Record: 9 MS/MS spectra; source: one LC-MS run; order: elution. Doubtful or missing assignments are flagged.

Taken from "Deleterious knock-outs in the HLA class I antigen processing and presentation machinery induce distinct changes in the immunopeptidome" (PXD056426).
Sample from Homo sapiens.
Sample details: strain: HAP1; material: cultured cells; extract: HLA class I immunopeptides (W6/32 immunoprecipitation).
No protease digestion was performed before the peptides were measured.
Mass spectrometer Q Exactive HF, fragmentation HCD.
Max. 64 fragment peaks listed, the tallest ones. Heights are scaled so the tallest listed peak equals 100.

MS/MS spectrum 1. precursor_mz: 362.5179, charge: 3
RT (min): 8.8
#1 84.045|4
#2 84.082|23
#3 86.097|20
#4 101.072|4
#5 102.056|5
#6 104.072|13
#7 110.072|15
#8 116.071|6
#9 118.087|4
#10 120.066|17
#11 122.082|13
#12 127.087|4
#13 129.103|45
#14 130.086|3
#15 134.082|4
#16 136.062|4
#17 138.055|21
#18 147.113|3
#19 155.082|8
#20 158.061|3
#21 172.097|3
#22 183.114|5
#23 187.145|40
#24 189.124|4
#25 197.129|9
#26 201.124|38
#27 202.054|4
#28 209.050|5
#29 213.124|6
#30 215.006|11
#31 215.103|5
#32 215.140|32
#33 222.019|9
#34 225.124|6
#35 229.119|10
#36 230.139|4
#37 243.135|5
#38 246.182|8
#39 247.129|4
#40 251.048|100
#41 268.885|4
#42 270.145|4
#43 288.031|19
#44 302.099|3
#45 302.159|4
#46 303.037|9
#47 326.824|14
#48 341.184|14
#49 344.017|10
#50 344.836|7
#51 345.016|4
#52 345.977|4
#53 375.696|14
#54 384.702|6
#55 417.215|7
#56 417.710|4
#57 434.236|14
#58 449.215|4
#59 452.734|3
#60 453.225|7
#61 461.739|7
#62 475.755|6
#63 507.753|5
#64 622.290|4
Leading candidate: no confident match

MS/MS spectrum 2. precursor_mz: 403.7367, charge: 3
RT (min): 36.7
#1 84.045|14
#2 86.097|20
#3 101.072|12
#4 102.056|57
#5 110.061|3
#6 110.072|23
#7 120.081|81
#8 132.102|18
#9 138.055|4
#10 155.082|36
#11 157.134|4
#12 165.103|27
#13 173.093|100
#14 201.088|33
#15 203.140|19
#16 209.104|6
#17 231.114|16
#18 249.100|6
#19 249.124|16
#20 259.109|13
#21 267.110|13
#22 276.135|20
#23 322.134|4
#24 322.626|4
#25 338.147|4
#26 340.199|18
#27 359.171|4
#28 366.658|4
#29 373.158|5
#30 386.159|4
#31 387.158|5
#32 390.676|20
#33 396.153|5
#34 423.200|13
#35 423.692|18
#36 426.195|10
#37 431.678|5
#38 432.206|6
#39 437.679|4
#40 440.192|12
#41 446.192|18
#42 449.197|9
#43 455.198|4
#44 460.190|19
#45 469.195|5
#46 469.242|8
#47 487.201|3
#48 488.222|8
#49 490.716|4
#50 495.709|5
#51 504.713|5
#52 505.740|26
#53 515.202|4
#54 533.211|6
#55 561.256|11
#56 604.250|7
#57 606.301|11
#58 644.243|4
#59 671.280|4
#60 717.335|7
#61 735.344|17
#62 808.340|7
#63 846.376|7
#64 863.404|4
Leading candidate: no peptide assigned
Part of the spectrum fits: AEFQEHEHAL/3 at m/z 404.19, with y1 132.102, b2 201.088, y2 203.140, y3 340.199, y4 469.242, y5 606.301, y6 735.344, y7 863.404

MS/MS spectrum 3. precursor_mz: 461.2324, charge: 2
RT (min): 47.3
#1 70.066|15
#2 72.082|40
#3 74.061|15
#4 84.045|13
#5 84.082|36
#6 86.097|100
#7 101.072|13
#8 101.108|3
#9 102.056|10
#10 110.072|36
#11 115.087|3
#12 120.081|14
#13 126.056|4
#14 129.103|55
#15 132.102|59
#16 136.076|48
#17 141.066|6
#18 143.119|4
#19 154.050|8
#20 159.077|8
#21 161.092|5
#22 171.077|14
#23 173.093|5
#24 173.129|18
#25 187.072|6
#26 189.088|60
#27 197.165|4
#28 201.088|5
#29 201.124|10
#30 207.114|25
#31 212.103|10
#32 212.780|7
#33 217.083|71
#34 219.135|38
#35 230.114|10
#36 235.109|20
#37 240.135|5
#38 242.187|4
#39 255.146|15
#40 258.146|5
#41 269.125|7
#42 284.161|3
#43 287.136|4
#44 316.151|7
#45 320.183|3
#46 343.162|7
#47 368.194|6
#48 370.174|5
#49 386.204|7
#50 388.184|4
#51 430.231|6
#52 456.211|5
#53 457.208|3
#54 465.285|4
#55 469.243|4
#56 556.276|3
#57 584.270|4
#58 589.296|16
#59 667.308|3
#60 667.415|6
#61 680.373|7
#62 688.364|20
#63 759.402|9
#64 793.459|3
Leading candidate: TGQVTTDSL
Estimated confidence: 80%
Fragment annotation:
72.082: imm(V)
74.061: a1
84.045: imm(Q-NH3)
86.097: imm(L/I)
101.072: imm(Q)
132.102: y1
141.066: b2-H2O
159.077: b2
201.124: y2-H2O
219.135: y2
269.125: b3-H2O
287.136: b3
316.151: y3-H2O
368.194: b4-H2O
386.204: b4
430.231: QVTT internal
469.243: b5-H2O

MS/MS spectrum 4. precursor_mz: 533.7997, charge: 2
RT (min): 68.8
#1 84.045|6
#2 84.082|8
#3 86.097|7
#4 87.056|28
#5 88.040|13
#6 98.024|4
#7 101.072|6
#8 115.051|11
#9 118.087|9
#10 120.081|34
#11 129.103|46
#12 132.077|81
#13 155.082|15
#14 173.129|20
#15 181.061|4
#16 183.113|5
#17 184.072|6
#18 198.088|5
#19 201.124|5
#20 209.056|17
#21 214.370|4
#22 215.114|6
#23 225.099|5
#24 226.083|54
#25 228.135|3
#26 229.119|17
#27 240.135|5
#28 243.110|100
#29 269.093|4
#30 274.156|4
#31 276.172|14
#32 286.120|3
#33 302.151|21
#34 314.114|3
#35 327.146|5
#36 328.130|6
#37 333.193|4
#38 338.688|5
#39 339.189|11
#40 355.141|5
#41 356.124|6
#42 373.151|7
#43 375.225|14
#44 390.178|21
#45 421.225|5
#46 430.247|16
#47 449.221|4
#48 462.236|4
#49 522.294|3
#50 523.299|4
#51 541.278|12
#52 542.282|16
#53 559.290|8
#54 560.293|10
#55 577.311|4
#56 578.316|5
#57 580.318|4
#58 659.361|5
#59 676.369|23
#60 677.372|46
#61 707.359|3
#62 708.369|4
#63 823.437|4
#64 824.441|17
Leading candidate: none found
Part of the spectrum fits: NQFPGFKEV/2 at m/z 533.28, with y1 118.087, b2 243.110, y3 375.225, b3 390.178, y4 522.294, y6 676.369, y7 823.437

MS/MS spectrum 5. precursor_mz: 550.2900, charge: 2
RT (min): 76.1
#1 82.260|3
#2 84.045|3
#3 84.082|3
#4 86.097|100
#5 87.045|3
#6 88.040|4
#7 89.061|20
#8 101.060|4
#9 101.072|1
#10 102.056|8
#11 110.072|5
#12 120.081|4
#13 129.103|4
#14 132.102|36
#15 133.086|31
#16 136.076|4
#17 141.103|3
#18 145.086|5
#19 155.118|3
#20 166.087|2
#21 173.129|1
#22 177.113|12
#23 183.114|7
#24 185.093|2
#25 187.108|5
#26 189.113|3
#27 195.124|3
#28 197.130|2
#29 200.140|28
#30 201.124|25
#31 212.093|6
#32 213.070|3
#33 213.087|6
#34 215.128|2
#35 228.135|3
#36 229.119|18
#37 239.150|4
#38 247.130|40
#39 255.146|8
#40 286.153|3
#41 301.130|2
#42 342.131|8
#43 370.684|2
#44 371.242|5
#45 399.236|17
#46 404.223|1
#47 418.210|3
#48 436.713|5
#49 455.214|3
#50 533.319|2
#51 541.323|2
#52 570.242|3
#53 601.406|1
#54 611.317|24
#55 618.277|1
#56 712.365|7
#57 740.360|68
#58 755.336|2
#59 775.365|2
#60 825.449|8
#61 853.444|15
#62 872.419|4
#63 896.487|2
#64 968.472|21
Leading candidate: VEPERELDL
Estimated confidence: 75%
Close rivals: VREPELEDL (confidence 15%)
More than one peptide fits the precursor and some of the fragments.
Fragment annotation, taking the likeliest candidate:
84.045: imm(E-H2O)
86.097: imm(L/I)
88.040: imm(D)
102.056: imm(E)
132.102: y1
201.124: a2
229.119: b2
247.130: y2
286.153: ER internal
370.684: b6++
399.236: REL internal
455.214: b4
611.317: b5
712.365: a6
740.360: b6
825.449: a7
853.444: b7
968.472: b8

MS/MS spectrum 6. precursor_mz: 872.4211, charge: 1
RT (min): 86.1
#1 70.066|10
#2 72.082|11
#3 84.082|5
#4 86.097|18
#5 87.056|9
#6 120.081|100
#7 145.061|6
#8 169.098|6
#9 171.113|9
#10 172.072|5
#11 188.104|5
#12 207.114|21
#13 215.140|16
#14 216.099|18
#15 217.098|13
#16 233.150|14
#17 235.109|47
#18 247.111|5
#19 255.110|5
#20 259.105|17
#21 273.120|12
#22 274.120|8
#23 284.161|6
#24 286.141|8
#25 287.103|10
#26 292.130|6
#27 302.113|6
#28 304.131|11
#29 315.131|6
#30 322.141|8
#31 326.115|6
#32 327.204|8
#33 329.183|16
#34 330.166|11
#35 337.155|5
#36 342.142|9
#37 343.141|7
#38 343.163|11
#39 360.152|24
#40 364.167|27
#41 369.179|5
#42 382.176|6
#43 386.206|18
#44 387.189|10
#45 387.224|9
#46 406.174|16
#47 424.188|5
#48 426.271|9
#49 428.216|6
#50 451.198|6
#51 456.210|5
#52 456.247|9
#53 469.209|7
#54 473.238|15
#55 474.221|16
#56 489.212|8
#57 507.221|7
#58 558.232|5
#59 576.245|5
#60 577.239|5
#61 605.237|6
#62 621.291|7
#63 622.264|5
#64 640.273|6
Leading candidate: FSFSGNTL
Estimated confidence: 90%
Formula: C40H57N9O13; Theoretical neutral mass: 871.4076 Da; Bond coverage: 4 of 7; Organism: Homo sapiens
Fragment annotation:
86.097: imm(L/I)
87.056: imm(N)
120.081: imm(F)
145.061: SG internal
172.072: GN internal
188.104: NT-CO internal
207.114: a2
215.140: y2-H2O
216.099: NT internal
233.150: y2
235.109: b2
255.110: GNT-H2O internal
259.105: SGN internal
273.120: GNT internal
274.120: FSG-H2O internal
292.130: FSG internal
304.131: SFS-H2O internal
322.141: SFS internal
329.183: y3-H2O
360.152: SGNT internal
382.176: b3
386.206: y4-H2O
387.189: y4-NH3
406.174: FSGN internal
451.198: b4-H2O
469.209: b4
473.238: y5-H2O
474.221: y5-NH3
621.291: y6-NH3
622.264: b6-H2O
640.273: b6

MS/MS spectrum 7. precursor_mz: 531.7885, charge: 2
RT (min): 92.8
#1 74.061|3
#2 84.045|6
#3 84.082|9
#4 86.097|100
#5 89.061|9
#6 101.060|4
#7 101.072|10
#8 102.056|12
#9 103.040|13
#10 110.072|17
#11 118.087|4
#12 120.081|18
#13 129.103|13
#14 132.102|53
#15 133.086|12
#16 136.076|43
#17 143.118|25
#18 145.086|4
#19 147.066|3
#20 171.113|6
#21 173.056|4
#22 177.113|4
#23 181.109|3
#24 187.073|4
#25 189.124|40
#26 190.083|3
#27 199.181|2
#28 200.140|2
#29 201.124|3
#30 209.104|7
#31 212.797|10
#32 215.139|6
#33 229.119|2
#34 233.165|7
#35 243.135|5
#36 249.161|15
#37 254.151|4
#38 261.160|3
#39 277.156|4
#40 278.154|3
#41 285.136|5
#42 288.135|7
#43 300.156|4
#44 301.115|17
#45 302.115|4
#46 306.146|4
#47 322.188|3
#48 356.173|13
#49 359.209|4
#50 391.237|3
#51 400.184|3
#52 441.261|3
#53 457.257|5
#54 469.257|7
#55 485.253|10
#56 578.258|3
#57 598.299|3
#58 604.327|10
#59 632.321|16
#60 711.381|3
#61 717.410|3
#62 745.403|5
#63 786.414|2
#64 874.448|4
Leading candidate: YLAHFIEGL
Estimated confidence: 95%
Formula: C52H75N11O13; Theoretical neutral mass: 1061.5546 Da; Bond coverage: 6 of 8; Organism: Homo sapiens
Fragment annotation:
84.045: imm(E-H2O)
86.097: imm(L/I)
102.056: imm(E)
110.072: imm(H)
120.081: imm(F)
132.102: y1
136.076: imm(Y)
171.113: y2-H2O
181.109: AH-CO internal
187.073: EG internal
189.124: y2
209.104: AH internal
215.139: IE-CO internal
233.165: FI-CO internal
243.135: IE internal
249.161: a2
261.160: FI internal
277.156: b2
285.136: HF internal
300.156: y3-H2O
322.188: LAH internal
356.173: AHF internal
457.257: a4
469.257: LAHF internal
485.253: b4
604.327: a5
632.321: b5
717.410: a6
745.403: b6
786.414: y7
874.448: b7

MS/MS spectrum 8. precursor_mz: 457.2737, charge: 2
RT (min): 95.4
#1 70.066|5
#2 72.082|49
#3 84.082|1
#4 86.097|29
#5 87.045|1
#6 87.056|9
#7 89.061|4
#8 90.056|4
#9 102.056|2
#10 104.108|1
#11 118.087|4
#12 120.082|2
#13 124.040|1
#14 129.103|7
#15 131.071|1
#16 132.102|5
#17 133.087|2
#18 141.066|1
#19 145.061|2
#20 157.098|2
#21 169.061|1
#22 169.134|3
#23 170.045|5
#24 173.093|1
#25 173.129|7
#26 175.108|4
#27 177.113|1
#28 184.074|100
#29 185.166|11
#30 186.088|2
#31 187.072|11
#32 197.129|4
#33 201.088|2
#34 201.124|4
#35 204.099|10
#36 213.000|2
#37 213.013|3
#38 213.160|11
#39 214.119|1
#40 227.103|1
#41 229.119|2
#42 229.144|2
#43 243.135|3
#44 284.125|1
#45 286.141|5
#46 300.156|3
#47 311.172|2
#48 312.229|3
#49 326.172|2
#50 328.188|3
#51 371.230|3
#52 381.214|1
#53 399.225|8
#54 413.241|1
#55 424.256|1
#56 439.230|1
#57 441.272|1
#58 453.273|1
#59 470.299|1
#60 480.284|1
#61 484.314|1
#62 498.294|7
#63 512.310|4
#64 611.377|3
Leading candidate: VLVADLVNA
Estimated confidence: 95%
Formula: C41H72N10O13; Theoretical neutral mass: 912.5280 Da; Bond coverage: 6 of 8; Organism: Homo sapiens
Fragment annotation:
72.082: imm(V)
86.097: imm(L/I)
87.056: imm(N)
90.056: y1
185.166: a2
186.088: y2-H2O
187.072: y2-NH3
201.124: DL-CO internal
204.099: y2
213.160: b2
214.119: VN internal
229.119: DL internal
286.141: y3-NH3
300.156: ADL internal
312.229: b3
328.188: DLV internal
399.225: y4-NH3
470.299: a5
480.284: b5-H2O
498.294: b5
611.377: b6

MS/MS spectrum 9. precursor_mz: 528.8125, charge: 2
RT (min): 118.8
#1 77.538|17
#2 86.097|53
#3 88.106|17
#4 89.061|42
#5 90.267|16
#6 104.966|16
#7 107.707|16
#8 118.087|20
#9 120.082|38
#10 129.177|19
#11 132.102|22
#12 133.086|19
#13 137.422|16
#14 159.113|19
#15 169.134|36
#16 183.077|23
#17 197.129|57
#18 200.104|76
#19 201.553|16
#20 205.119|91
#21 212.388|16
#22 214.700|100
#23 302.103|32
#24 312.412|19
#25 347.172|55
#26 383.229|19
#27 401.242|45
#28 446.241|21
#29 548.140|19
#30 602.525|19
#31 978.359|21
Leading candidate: AQFVPLPVSV
Estimated confidence: 98%
Formula: C51H81N11O13; Theoretical neutral mass: 1055.6015 Da; Bond coverage: 6 of 9; Organism: Bos taurus
Fragment annotation:
86.097: imm(L/I)
118.087: y1
120.082: imm(F)
169.134: VP-CO internal
183.077: b2-NH3
197.129: VP internal
200.104: b2
205.119: y2
347.172: b3
383.229: y4-H2O
401.242: y4
446.241: b4